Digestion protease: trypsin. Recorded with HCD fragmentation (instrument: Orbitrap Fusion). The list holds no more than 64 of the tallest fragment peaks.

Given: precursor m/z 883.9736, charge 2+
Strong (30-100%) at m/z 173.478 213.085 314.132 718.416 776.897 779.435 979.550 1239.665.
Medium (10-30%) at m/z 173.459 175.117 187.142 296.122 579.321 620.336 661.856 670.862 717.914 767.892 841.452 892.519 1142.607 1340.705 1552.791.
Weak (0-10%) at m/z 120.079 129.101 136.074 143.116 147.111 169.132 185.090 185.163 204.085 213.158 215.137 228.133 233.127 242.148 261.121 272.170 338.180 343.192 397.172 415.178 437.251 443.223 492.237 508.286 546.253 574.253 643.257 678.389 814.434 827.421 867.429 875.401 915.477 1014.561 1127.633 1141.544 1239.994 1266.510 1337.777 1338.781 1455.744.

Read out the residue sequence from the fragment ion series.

For the precursor at m/z 883.9736 in charge state 2+, the neutral mass is 1765.933 Da.

y ions read from the C-terminal end; the starting point is water plus a proton (19.018):
y1 175.117: +156.099 = R
y2 338.180: +163.063 = Y
y3 437.251: +99.071 = V
y4 508.286: +71.035 = A
y5 579.321: +71.035 = A
y6 678.389: +99.068 = V
y7 779.435: +101.046 = T
y8 892.519: +113.084 = L/I
y9 979.550: +87.031 = S
y10 1142.607: +163.057 = Y
y11 1239.665: +97.058 = P
y12 1340.705: +101.040 = T
y13 1455.744: +115.039 = D
y14 1552.791: +97.047 = P
Subtracting the last y ion from MH+: 214.15 = maybe L/I + T; order not shown

Take a proton (1.007) as the start and read the b series from the N-terminus:
b2 215.137: +214.130 = maybe L/I + T; order not shown
b? 875.401: +660.264 = a gap, not read here

These singly charged ions give only part of the sequence: (214.130 Da)PDTPYSLTVAAVYR. L = Leu or Ile.

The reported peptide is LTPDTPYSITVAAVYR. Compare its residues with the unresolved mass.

LT accounts for the 214.130 gap (calc. 214.132).
Total: 1765.925 Da calculated, 1765.933 Da from the precursor.

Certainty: 0.99
Peak labels: 136.074 = Imm-Y; 175.117 = y(1); 185.090 = internal PD-28; 187.142 = a(2); 213.085 = internal PD; 215.137 = b(2); 233.127 = internal PY-28; 242.148 = internal VAA; 261.121 = internal PY; 296.122 = internal TPD-18; 314.132 = internal TPD; 338.180 = y(2); 343.192 = internal TVAA; 415.178 = internal TPDT; 437.251 = y(3); 508.286 = y(4); 579.321 = y(5); 620.336 = y(11)^2+; 661.856 = y(12)-18^2+; 670.862 = y(12)^2+; 678.389 = y(6); 767.892 = y(14)-18^2+; 776.897 = y(14)^2+; 779.435 = y(7); 827.421 = y(15)^2+; 875.401 = b(8); 892.519 = y(8); 979.550 = y(9); 1142.607 = y(10); 1239.665 = y(11); 1340.705 = y(12); 1455.744 = y(13); 1552.791 = y(14)